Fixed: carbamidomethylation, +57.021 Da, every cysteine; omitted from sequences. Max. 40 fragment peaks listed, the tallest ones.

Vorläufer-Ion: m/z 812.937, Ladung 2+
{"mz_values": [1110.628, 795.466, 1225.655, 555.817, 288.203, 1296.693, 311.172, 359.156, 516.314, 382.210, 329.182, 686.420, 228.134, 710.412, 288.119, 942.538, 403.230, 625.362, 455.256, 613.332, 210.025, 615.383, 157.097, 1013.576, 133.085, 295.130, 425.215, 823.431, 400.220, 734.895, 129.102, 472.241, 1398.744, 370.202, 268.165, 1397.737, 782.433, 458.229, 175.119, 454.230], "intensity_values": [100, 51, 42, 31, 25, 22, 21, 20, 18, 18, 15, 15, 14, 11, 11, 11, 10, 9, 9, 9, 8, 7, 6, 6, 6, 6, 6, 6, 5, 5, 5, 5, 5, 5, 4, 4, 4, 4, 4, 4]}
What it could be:
#1 (carb)-LATADPAQQAVLDLR	fairly high, 85%
#2 another sequence or form	very low, 15%
Chemical formula: C69H117N21O24
Intensity explained: 77%
Bonds covered: 13 of 14
Taxon: Dehalococcoides mccartyi
Peak identities: 129.102 [a1]; 157.097 [b1]; 175.119 [y1]; 228.134 [b2]; 288.119 [TAD internal]; 288.203 [y2]; 311.172 [b3-H2O]; 329.182 [b3]; 359.156 [ATAD internal]; 382.210 [b4-H2O]; 400.220 [b4]; 403.230 [y3]; 425.215 [PAQQ internal]; 516.314 [y4]; 555.817 [y10^2+]; 613.332 [y11^2+]; 615.383 [y5]; 686.420 [y6]; 734.895 [y14^2+]; 942.538 [y8]; 1013.576 [y9]; 1110.628 [y10]; 1225.655 [y11]; 1296.693 [y12]; 1397.737 [y13]; 1398.744 [y13 iso1]

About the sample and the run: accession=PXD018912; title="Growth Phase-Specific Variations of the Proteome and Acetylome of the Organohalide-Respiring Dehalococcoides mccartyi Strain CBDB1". Sample: Dehalococcoides mccartyi CBDB1. Urea lysis with freeze/thaw and sonication, DTT/IAA, trypsin digestion, C18 desalting; acetyl-lysine peptides enriched with PTMScan antibody beads; nanoLC C18 100 min gradient, Orbitrap Fusion or Q Exactive HF, HCD data-dependent acquisition. Experimental condition: strain: CBDB1; material: cells; medium: carbonate-buffered synthetic medium with acetate, hydrogen and 1,2,3-trichlorobenzene. Proteolysis was carried out with trypsin.